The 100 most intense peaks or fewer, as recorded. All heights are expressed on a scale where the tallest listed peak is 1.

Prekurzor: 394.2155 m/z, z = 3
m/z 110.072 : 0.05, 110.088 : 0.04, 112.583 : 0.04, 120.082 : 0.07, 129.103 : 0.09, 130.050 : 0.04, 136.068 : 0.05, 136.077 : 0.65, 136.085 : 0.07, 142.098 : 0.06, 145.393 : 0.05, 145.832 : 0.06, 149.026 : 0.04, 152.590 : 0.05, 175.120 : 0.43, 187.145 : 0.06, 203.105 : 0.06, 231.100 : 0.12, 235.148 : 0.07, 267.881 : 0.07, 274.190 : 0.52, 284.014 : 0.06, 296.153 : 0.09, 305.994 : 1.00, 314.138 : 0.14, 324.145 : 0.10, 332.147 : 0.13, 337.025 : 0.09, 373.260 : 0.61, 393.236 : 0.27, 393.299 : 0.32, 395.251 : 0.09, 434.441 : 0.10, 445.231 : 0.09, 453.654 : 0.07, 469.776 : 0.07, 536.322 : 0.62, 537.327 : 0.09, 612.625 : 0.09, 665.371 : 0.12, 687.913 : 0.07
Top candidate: TETLAEYVVR
Assignment confidence: almost certain, 99%
Next best: -
Modifications: none; Elemental formula: C52H85N13O18; Monoisotopic mass: 1179.6136 Da; Precursor error: +9.4 ppm; Cleavages seen: 8 of 9; Protein match: Receptor-type tyrosine-protein phosphatase U (PTPRU, Q92729); Residues: 1019-1028; Protein's organism: Homo sapiens; Precursor neutral mass: 1179.625 Da
What each peak is: 136.077 -> Y immonium | 536.322 -> y4 | 373.260 -> y3 | 274.190 -> y2 | 175.120 -> y1 | 314.138 -> b3-H2O | 332.147 -> b3 | 665.371 -> y5 | 231.100 -> b2 | 537.327 -> y4 13C | 445.231 -> b4 | 203.105 -> a2

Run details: The sample material stems from Homo sapiens. The proteins were cleaved with trypsin. Fragment ions were generated by HCD.